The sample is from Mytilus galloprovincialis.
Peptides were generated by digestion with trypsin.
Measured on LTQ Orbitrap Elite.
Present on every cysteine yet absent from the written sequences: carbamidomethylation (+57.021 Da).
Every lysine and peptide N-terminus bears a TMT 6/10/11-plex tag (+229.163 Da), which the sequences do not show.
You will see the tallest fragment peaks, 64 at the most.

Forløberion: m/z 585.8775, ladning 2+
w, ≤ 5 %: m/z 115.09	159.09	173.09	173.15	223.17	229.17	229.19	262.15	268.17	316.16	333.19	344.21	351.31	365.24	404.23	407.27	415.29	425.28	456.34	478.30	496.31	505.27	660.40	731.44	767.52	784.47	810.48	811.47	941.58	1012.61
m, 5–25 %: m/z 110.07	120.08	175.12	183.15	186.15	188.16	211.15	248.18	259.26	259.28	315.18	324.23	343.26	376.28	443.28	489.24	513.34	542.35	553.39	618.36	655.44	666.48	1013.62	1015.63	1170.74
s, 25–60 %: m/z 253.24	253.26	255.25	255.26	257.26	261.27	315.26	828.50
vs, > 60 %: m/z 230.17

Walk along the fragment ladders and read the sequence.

With m/z 585.8775 and charge 2+, the precursor has a neutral mass of 1169.740 Da.

y ladder (C-terminus first), start = water + proton (19.018):
y1 175.12: +156.10 = R
y2 262.15: +87.03 = S
y3 333.19: +71.04 = A
y4 404.23: +71.04 = A
y5 505.27: +101.04 = T
y6 618.36: +113.09 = L/I
y7 731.44: +113.08 = L/I
y8 828.50: +97.06 = P
How far from the last y ion to MH+? 342.25 = L/I with the terminal +229.16

b series, read from the N-terminus, starting from a proton (1.007):
b1 343.26: +342.25 = L/I with the terminal +229.16
b3 553.39: +210.13 = a mass that would fit L/I + P
b4 666.48: +113.09 = L/I

matched_peptide = IPLLTAASR; calculated_mass = 1169.733 Da. The ladders do not distinguish L from I.

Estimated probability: 0.99
Peaks accounted for:
  175.12 y1
  262.15 y2
  333.19 y3
  404.23 y4
  505.27 y5
  618.36 y6
  731.44 y7
  828.50 y8
  343.26 b1
  553.39 b3
  666.48 b4
  315.18 y3-H2O
  316.16 y3-NH3
  810.48 y8-H2O
  811.47 y8-NH3
  315.26 a1
  1170.74 precursor
  324.23 PLL internal
  425.28 PLLT internal
  496.31 PLLTA internal
  230.17 tag ion